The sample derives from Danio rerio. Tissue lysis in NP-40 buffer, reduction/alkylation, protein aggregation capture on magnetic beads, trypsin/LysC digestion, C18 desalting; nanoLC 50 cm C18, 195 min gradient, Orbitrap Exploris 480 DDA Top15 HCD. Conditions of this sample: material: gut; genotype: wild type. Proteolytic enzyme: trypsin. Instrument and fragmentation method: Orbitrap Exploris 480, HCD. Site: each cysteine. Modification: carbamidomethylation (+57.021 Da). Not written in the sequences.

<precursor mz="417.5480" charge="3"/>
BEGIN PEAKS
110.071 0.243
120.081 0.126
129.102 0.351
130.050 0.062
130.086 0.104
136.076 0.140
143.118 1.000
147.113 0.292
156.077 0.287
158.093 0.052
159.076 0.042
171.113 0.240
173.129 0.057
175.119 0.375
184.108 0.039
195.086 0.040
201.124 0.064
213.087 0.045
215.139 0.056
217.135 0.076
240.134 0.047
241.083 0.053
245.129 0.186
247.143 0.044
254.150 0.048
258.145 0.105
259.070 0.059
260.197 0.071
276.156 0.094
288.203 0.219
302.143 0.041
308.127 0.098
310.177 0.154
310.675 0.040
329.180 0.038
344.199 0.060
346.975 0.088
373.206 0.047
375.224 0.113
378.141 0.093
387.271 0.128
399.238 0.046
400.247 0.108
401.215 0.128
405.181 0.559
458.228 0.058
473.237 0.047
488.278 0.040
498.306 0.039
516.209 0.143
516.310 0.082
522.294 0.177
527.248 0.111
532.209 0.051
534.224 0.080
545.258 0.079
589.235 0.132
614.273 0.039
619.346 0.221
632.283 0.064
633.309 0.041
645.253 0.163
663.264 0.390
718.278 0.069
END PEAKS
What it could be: {"KEAESSPFVEK": "very strong, 99%"}
Modified residues: none
Calculated mass: 1249.6190 Da
Bonds covered: 9 of 10
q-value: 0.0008
Source protein: Endoplasmin (hsp90b1, Q7T3L3)
Taxon: Danio rerio
Precursor neutral mass: 1249.622 Da
Residues the ladder does not order: K1-E2
Assignments: imm F 120.081, y1-18 129.102, y1-17 130.086, y1 147.113, b2-18 240.134, b2 258.145, y2 276.156, y5^2+ 310.177, b3 329.180, int. PFV 344.199, y3 375.224, b4 458.228, int. PFVE 473.237, y4 522.294, b5-18 527.248, b5 545.258, b6-18 614.273, y5 619.346, b6 632.283